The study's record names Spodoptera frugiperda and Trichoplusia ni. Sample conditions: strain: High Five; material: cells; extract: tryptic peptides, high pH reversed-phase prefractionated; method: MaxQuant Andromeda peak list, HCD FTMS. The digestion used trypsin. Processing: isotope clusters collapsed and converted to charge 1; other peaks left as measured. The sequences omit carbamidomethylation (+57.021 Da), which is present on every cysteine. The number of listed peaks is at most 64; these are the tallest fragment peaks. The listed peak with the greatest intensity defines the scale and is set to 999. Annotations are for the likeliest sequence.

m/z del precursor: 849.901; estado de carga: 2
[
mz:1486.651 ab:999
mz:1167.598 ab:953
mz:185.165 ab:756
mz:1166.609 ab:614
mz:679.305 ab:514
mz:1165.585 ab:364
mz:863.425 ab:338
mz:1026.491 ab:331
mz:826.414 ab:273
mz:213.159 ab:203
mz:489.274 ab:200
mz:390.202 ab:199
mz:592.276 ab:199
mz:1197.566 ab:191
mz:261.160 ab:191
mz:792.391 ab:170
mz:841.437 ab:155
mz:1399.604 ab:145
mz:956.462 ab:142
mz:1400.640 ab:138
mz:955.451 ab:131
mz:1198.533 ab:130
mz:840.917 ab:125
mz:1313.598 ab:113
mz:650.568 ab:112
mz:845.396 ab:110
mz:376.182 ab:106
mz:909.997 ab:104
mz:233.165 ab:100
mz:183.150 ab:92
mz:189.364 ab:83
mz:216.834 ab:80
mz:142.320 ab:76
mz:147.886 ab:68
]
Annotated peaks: y5 = 592.276; y6 +S = 679.305; y7 +L = 792.391; y8 +A = 863.425; y9 +Y = 1026.491; y11 +GN = 1197.566; y13 +SD = 1399.604; y14 +S = 1486.651; b2 +VL = 213.159; a2 = 185.165
Candidate: VLSSDGNYALSGSWDK
Confidence in the match: near certain
Competing matches: n/a
PTMs: none; Explained intensity: 45%; Bonds covered: 8 of 15; Observed mass: 1697.787 Da; Peptide ends: one end was not made by the enzyme